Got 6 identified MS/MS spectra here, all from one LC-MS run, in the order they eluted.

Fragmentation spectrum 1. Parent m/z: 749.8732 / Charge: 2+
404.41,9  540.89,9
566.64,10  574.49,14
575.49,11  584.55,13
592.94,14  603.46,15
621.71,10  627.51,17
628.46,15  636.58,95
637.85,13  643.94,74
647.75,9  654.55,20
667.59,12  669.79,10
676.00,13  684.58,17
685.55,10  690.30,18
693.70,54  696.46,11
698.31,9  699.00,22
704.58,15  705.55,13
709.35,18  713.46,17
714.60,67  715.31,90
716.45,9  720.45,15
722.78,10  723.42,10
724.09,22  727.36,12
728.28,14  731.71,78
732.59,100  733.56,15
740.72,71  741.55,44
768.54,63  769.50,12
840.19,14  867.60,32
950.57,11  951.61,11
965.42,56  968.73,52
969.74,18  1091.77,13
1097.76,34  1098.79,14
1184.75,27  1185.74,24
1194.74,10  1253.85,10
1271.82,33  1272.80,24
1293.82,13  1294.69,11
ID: LNSSETVNSYEKK [confident]
PTMs: none; Elemental formula: C63H103N17O25; Calculated mass: 1497.7311 Da; Protein: DNA-entry nuclease inhibitor (nin, P12669); Location: 63-75; Residues the ladder does not order: S9-Y10, E11-K13
Fragment assignments:
404.41,9[y3]  540.89,9[?]
566.64,10[?]  574.49,14[?]
575.49,11[?]  584.55,13[?]
592.94,14[y10^2+]  603.46,15[?]
621.71,10[?]  627.51,17[?]
628.46,15[?]  636.58,95[y11^2+]
637.85,13[?]  643.94,74[?]
647.75,9[?]  654.55,20[y5]
667.59,12[?]  669.79,10[?]
676.00,13[?]  684.58,17[?]
685.55,10[?]  690.30,18[?]
693.70,54[y12^2+]  696.46,11[?]
698.31,9[?]  699.00,22[?]
704.58,15[?]  705.55,13[?]
709.35,18[?]  713.46,17[b7-18]
714.60,67[?]  715.31,90[?]
716.45,9[?]  720.45,15[?]
722.78,10[?]  723.42,10[?]
724.09,22[?]  727.36,12[?]
728.28,14[?]  731.71,78[?]
732.59,100[?]  733.56,15[?]
740.72,71[precursor-18^2+]  741.55,44[?]
768.54,63[y6]  769.50,12[y6 iso1]
840.19,14[?]  867.60,32[y7]
950.57,11[?]  951.61,11[?]
965.42,56[?]  968.73,52[y8]
969.74,18[y8 iso1]  1091.77,13[?]
1097.76,34[y9]  1098.79,14[y9 iso1]
1184.75,27[y10]  1185.74,24[y10 iso1]
1194.74,10[?]  1253.85,10[?]
1271.82,33[y11]  1272.80,24[y11 iso1]
1293.82,13[?]  1294.69,11[?]

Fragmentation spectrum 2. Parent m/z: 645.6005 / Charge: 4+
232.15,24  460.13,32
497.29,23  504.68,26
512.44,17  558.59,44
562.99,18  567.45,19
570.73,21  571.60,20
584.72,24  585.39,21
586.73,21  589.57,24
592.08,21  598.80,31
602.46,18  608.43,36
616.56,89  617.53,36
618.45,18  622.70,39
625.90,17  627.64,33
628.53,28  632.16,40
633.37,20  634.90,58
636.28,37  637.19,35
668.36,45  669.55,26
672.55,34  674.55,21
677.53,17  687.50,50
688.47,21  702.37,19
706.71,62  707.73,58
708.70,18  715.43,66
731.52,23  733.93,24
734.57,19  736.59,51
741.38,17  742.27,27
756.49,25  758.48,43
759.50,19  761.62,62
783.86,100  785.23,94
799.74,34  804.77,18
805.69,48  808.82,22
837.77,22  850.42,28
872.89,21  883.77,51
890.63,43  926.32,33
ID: NLEQLKTHGFPTDKVLAAGVIDGR [confident]
PTMs: none; Elemental formula: C114H187N33O35; Calculated mass: 2578.3867 Da; Protein: 5-methyltetrahydropteroyltriglutamate--homocysteine methyltransferase (metE, P80877); Location: 269-292; Residues the ladder does not order: N1-L2, E3-H8, G9-F10, P11-K14, V15-L16, G19-V20, I21-D22, G23-R24
Fragment assignments:
232.15,24[y2]  460.13,32[y4]
497.29,23[?]  504.68,26[?]
512.44,17[?]  558.59,44[?]
562.99,18[?]  567.45,19[?]
570.73,21[?]  571.60,20[?]
584.72,24[?]  585.39,21[?]
586.73,21[?]  589.57,24[?]
592.08,21[?]  598.80,31[?]
602.46,18[?]  608.43,36[b16^3+]
616.56,89[y6]  617.53,36[y6 iso1]
618.45,18[?]  622.70,39[?]
625.90,17[?]  627.64,33[?]
628.53,28[?]  632.16,40[?]
633.37,20[?]  634.90,58[?]
636.28,37[?]  637.19,35[?]
668.36,45[?]  669.55,26[?]
672.55,34[?]  674.55,21[?]
677.53,17[?]  687.50,50[y7]
688.47,21[y7 iso1]  702.37,19[?]
706.71,62[y14^2+]  707.73,58[?]
708.70,18[?]  715.43,66[?]
731.52,23[?]  733.93,24[?]
734.57,19[?]  736.59,51[?]
741.38,17[b13^2+ or y8-17]  742.27,27[?]
756.49,25[?]  758.48,43[y8]
759.50,19[y8 iso1]  761.62,62[?]
783.86,100[b22^3+]  785.23,94[y22^3+]
799.74,34[?]  804.77,18[?]
805.69,48[b14^2+]  808.82,22[y16^2+]
837.77,22[?]  850.42,28[?]
872.89,21[?]  883.77,51[?]
890.63,43[?]  926.32,33[?]

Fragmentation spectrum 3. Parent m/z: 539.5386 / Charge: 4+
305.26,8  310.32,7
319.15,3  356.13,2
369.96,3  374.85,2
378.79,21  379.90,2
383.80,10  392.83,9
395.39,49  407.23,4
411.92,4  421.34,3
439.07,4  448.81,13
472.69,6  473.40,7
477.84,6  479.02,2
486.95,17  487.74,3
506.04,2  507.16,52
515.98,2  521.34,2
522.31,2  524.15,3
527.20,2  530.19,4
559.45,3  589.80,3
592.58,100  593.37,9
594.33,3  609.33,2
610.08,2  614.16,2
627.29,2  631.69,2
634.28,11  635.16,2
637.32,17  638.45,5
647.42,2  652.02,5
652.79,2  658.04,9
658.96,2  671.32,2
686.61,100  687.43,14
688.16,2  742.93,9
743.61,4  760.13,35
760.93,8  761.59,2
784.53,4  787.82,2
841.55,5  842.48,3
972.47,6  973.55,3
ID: SEHGLLFGMPIGVKDNIVTK [fairly confident]
PTMs: none; Elemental formula: C97H159N25O28S; Calculated mass: 2154.1507 Da; Protein: Glutamyl-tRNA(Gln) amidotransferase subunit A (gatA, O06491); Location: 66-85; Residues the ladder does not order: S1-L5, P10-K20
Fragment assignments:
305.26,8[?]  310.32,7[?]
319.15,3[?]  356.13,2[?]
369.96,3[?]  374.85,2[?]
378.79,21[?]  379.90,2[?]
383.80,10[b7-18^2+]  392.83,9[b7^2+]
395.39,49[y11^3+]  407.23,4[?]
411.92,4[?]  421.34,3[?]
439.07,4[?]  448.81,13[?]
472.69,6[?]  473.40,7[?]
477.84,6[?]  479.02,2[?]
486.95,17[b9^2+]  487.74,3[?]
506.04,2[?]  507.16,52[y14^3+]
515.98,2[?]  521.34,2[?]
522.31,2[?]  524.15,3[b5]
527.20,2[?]  530.19,4[?]
559.45,3[?]  589.80,3[?]
592.58,100[y11^2+]  593.37,9[?]
594.33,3[?]  609.33,2[?]
610.08,2[?]  614.16,2[?]
627.29,2[?]  631.69,2[?]
634.28,11[?]  635.16,2[?]
637.32,17[b6]  638.45,5[b6 iso1]
647.42,2[?]  652.02,5[?]
652.79,2[?]  658.04,9[y12^2+]
658.96,2[?]  671.32,2[?]
686.61,100[y13^2+]  687.43,14[?]
688.16,2[?]  742.93,9[?]
743.61,4[?]  760.13,35[y14^2+]
760.93,8[?]  761.59,2[?]
784.53,4[b7]  787.82,2[?]
841.55,5[b8]  842.48,3[b8 iso1]
972.47,6[b9]  973.55,3[?]

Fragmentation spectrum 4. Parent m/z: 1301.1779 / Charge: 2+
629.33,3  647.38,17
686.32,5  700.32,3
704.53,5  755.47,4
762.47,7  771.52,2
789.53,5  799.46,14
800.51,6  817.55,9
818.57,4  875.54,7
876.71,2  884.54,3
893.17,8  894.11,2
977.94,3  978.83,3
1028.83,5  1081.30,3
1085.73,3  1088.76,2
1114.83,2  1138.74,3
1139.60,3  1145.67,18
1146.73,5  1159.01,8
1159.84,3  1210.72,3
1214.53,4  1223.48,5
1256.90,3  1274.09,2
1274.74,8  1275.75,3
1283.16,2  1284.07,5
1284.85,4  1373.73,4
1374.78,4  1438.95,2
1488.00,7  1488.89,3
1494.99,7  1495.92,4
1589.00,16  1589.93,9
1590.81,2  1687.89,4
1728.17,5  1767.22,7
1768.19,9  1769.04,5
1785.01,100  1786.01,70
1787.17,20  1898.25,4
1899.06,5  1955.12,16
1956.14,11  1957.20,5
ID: GVEFLTGLPVTNVEGNVIDLKDGSK [confident]
PTMs: none; Elemental formula: C115H189N29O39; Calculated mass: 2600.3697 Da; Protein: NADH dehydrogenase-like protein YjlD (yjlD, P80861); Location: 222-246; Residues the ladder does not order: G1-E3, F4-G7, N16-V17, D19-K25
Fragment assignments:
629.33,3[?]  647.38,17[b6 or y6]
686.32,5[b7-18]  700.32,3[?]
704.53,5[b7]  755.47,4[?]
762.47,7[y7]  771.52,2[?]
789.53,5[a8]  799.46,14[b8-18]
800.51,6[?]  817.55,9[b8]
818.57,4[b8 iso1]  875.54,7[y8]
876.71,2[y8 iso1]  884.54,3[?]
893.17,8[y17^2+]  894.11,2[?]
977.94,3[?]  978.83,3[?]
1028.83,5[?]  1081.30,3[?]
1085.73,3[?]  1088.76,2[y10]
1114.83,2[b11]  1138.74,3[?]
1139.60,3[?]  1145.67,18[y11]
1146.73,5[y11 iso1]  1159.01,8[y22^2+]
1159.84,3[?]  1210.72,3[b12-18]
1214.53,4[?]  1223.48,5[?]
1256.90,3[?]  1274.09,2[?]
1274.74,8[y12]  1275.75,3[y12 iso1]
1283.16,2[?]  1284.07,5[?]
1284.85,4[?]  1373.73,4[y13]
1374.78,4[?]  1438.95,2[b14-18]
1488.00,7[?]  1488.89,3[?]
1494.99,7[?]  1495.92,4[?]
1589.00,16[y15]  1589.93,9[y15 iso1]
1590.81,2[?]  1687.89,4[y16]
1728.17,5[?]  1767.22,7[?]
1768.19,9[?]  1769.04,5[?]
1785.01,100[y17]  1786.01,70[y17 iso1]
1787.17,20[?]  1898.25,4[?]
1899.06,5[?]  1955.12,16[y19 or b19]
1956.14,11[?]  1957.20,5[?]

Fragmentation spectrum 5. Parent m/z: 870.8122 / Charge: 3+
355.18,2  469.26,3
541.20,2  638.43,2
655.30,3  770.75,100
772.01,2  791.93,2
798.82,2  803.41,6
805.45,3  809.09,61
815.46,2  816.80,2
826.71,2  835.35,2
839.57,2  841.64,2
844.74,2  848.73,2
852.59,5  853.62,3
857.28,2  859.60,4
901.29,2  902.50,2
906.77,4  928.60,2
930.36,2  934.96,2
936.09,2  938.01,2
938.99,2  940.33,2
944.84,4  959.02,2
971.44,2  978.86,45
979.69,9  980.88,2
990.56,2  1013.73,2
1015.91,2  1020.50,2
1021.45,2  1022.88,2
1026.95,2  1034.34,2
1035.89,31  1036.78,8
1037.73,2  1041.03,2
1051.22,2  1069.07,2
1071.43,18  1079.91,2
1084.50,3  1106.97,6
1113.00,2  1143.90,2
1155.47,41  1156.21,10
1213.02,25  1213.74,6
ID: SVDPAANPYLALSVLLAAGLDGIKNK [fairly confident]
PTMs: none; Elemental formula: C118H196N30O36; Calculated mass: 2609.4429 Da; Protein: Glutamine synthetase (glnA, P12425); Location: 336-361; Residues the ladder does not order: S1-V2, Y9-A18, G19-K26
Fragment assignments:
355.18,2[?]  469.26,3[?]
541.20,2[?]  638.43,2[b7-17]
655.30,3[?]  770.75,100[y23^3+ or y7-17]
772.01,2[?]  791.93,2[?]
798.82,2[?]  803.41,6[?]
805.45,3[?]  809.09,61[y24^3+]
815.46,2[?]  816.80,2[?]
826.71,2[y8-18]  835.35,2[?]
839.57,2[?]  841.64,2[?]
844.74,2[y8]  848.73,2[?]
852.59,5[?]  853.62,3[?]
857.28,2[?]  859.60,4[?]
901.29,2[?]  902.50,2[?]
906.77,4[?]  928.60,2[?]
930.36,2[y18^2+]  934.96,2[?]
936.09,2[?]  938.01,2[?]
938.99,2[?]  940.33,2[?]
944.84,4[?]  959.02,2[?]
971.44,2[?]  978.86,45[y19^2+]
979.69,9[?]  980.88,2[?]
990.56,2[?]  1013.73,2[?]
1015.91,2[?]  1020.50,2[?]
1021.45,2[?]  1022.88,2[?]
1026.95,2[?]  1034.34,2[?]
1035.89,31[y20^2+]  1036.78,8[?]
1037.73,2[?]  1041.03,2[?]
1051.22,2[?]  1069.07,2[?]
1071.43,18[y21^2+]  1079.91,2[?]
1084.50,3[?]  1106.97,6[y22^2+]
1113.00,2[?]  1143.90,2[?]
1155.47,41[y23^2+]  1156.21,10[?]
1213.02,25[y12 or y24^2+]  1213.74,6[?]

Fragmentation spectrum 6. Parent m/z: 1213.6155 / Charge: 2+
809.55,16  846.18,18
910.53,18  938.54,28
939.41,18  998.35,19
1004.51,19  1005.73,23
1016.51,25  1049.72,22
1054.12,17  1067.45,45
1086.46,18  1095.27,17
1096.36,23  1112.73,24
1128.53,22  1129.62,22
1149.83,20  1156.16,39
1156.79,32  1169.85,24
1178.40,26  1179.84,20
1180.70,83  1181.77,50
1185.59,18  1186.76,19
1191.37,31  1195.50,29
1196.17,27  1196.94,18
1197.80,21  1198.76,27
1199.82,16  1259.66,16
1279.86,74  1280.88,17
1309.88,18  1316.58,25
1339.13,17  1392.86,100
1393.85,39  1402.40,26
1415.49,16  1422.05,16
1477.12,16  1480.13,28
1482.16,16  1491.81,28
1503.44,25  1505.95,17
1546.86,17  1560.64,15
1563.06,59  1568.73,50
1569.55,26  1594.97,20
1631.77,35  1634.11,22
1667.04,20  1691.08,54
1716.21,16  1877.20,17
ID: DGFVMGEGAGIIVLEELEHALAR [confident]
PTMs: none; Elemental formula: C107H172N28O34S; Calculated mass: 2425.2311 Da; Protein: 3-oxoacyl-[acyl-carrier-protein] synthase 2 (fabF, O34340); Location: 227-249; Residues the ladder does not order: G2-F3, V4-M5, L17-R23
Fragment assignments:
809.55,16[y7]  846.18,18[y16^2+ or b9-18]
910.53,18[y17^2+]  938.54,28[y8]
939.41,18[y8 iso1]  998.35,19[?]
1004.51,19[?]  1005.73,23[?]
1016.51,25[b11-18]  1049.72,22[?]
1054.12,17[y20^2+]  1067.45,45[y9]
1086.46,18[?]  1095.27,17[?]
1096.36,23[?]  1112.73,24[?]
1128.53,22[?]  1129.62,22[b12-18]
1149.83,20[?]  1156.16,39[y22^2+]
1156.79,32[?]  1169.85,24[?]
1178.40,26[?]  1179.84,20[?]
1180.70,83[y10]  1181.77,50[y10 iso1]
1185.59,18[?]  1186.76,19[?]
1191.37,31[?]  1195.50,29[?]
1196.17,27[?]  1196.94,18[?]
1197.80,21[?]  1198.76,27[?]
1199.82,16[?]  1259.66,16[?]
1279.86,74[y11]  1280.88,17[y11 iso1]
1309.88,18[?]  1316.58,25[?]
1339.13,17[?]  1392.86,100[y12]
1393.85,39[y12 iso1]  1402.40,26[?]
1415.49,16[?]  1422.05,16[?]
1477.12,16[?]  1480.13,28[?]
1482.16,16[?]  1491.81,28[?]
1503.44,25[?]  1505.95,17[y13]
1546.86,17[?]  1560.64,15[?]
1563.06,59[y14]  1568.73,50[?]
1569.55,26[?]  1594.97,20[?]
1631.77,35[?]  1634.11,22[y15]
1667.04,20[?]  1691.08,54[y16]
1716.21,16[?]  1877.20,17[y18]

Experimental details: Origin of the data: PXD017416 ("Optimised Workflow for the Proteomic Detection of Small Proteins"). Species: Bacillus subtilis subsp. subtilis str. 168. Recorded for this sample: strain: 168 trp+; material: cells (intracellular proteins); extract: Arg-C digest; method: LTQ Orbitrap Elite, CID. Dissociation method: CID. MS2 resolution: low (0.5 m/z tolerance).